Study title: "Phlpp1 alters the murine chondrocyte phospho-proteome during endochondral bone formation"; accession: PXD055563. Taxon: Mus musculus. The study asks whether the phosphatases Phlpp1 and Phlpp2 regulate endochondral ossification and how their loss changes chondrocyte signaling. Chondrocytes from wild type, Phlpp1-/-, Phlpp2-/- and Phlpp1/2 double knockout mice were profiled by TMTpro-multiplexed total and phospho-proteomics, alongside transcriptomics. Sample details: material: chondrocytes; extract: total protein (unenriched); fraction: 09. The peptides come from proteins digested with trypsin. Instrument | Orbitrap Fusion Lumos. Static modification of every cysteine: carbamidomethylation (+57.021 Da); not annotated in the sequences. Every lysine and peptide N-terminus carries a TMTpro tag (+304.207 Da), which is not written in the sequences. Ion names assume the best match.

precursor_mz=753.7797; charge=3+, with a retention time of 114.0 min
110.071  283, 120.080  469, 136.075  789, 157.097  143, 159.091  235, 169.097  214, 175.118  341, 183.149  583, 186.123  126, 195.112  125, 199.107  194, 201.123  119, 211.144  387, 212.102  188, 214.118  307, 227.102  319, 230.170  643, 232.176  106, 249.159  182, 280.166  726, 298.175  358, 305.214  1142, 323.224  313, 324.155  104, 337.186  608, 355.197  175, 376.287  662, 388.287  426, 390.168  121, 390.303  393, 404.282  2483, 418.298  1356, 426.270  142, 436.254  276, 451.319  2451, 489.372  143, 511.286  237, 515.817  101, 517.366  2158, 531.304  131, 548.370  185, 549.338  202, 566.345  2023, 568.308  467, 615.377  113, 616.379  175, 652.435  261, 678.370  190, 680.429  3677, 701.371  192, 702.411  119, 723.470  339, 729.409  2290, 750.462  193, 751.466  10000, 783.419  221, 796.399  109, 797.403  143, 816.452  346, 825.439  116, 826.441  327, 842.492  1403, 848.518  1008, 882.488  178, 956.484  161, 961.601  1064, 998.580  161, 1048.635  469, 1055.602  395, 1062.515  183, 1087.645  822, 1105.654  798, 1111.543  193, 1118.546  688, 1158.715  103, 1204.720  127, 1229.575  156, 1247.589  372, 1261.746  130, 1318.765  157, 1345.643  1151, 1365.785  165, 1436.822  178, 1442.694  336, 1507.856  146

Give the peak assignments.
mz,ion
136.08,imm(Y)
157.10,GV internal
169.10,AP internal
183.15,PL-28 internal
201.12,LS internal
211.14,PL internal
214.12,GVG internal
280.17,PLS-18 internal
298.18,PLS internal
305.21,intact tag
355.20,PLSG internal
390.30,a1
418.30,b1
451.32,y1
489.37,a2
511.29,PLSGVG internal
517.37,b2
566.35,y2
652.44,a3
680.43,b3
723.47,a4
729.41,y3
751.47,b4
842.49,y4
848.52,b5
961.60,b6
998.58,y6
1048.64,b7
1055.60,y7
1087.65,b8-18
1105.65,b8
1204.72,b9
1261.75,b10
1318.77,b11

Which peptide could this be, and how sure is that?
* LVYAPLSGVGGVLYDK (99%)
Probable co-eluting peptide: VPNSNPPEYEFFWGLR (3+, m/z 752.72): y1 175.12, y4 531.30, b3 615.38, y5 678.37, b4 702.41, b5 816.45, y6 825.44